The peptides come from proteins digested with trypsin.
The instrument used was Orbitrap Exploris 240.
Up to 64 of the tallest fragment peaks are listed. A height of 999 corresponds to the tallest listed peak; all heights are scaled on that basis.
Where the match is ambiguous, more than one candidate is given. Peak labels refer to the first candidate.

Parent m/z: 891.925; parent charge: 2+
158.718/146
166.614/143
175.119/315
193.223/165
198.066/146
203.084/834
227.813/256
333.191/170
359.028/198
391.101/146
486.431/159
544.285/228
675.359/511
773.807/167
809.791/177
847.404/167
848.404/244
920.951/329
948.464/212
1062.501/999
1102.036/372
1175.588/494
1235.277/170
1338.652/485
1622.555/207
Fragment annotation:
mz,ion
175.119,y1
675.359,y7
847.404,y9
948.464,y10
1062.501,y11
1175.588,y12
1338.652,y13
203.084,internal MA
Leading candidate: ASTNAYINTGDGLGMAAR (0.90)
Modifications: none; Theoretical neutral mass: 1781.8366 Da; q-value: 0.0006; Neutral mass: 1781.835 Da